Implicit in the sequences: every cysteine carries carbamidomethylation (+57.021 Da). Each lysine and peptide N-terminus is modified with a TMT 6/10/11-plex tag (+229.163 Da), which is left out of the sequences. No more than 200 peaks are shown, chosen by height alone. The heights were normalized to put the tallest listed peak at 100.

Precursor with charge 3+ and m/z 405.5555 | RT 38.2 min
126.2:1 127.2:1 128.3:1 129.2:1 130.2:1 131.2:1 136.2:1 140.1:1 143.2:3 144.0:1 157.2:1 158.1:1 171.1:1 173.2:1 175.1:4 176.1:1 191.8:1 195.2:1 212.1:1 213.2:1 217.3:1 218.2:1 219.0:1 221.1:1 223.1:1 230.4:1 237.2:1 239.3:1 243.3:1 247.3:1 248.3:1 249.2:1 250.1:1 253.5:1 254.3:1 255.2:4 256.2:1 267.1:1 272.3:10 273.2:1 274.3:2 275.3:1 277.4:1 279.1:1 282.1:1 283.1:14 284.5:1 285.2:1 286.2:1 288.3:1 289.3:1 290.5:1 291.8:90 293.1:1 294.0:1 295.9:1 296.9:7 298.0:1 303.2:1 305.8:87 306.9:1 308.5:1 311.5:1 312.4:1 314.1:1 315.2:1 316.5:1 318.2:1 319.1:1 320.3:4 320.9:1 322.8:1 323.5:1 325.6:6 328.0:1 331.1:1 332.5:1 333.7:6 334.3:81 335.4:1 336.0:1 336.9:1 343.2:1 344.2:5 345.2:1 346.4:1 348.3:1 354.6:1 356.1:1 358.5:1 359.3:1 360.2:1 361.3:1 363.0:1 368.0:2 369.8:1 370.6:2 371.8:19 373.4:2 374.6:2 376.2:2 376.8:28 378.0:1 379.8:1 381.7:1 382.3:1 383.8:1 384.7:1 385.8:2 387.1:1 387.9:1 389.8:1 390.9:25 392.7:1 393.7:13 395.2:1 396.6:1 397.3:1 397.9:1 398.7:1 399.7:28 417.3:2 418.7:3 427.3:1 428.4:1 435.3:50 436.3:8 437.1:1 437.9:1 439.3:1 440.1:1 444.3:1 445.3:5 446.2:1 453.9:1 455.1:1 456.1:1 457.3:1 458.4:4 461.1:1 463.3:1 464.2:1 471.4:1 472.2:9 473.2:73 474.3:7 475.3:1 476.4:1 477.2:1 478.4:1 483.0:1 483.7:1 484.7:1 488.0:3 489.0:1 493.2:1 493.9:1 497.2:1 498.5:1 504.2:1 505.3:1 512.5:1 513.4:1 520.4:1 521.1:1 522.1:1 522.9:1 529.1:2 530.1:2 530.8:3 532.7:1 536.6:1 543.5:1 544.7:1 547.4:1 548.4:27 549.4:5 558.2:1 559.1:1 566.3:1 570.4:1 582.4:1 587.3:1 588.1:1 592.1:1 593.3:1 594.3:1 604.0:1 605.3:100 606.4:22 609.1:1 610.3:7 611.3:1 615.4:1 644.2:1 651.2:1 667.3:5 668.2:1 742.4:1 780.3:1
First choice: NEHGIYPR
Match confidence: high
Mods: only the fixed ones
Calculated monoisotopic mass: 1213.6407 Da
Share of listed intensity explained: 67%
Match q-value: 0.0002
Species: Paratrimastix pyriformis
Precursor neutral mass: 1213.645 Da
Order not fixed by the main ion series: none
Ion assignments: 175.1 y(1), 272.3 y(2), 305.8 b(3)^2, 334.3 b(4)^2, 344.2 b(1), 371.8 y(6)^2, 390.9 b(5)^2, 399.7 p-H2O^3, 435.3 y(3), 445.3 a(2), 472.2 b(6)^2, 473.2 b(2), 474.3 b(2)+i, 548.4 y(4), 549.4 y(4)+i, 605.3 y(5), 606.4 y(5)+i, 610.3 b(3), 611.3 b(3)+i, 667.3 b(4), 668.2 b(4)+i

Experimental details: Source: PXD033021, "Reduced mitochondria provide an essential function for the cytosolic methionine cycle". Sampled organism(s): Paratrimastix pyriformis. Digestion of the proteins employed trypsin. Instrument and fragmentation method: Orbitrap Fusion, CID. The fragment scans are low resolution (about ±0.5 m/z).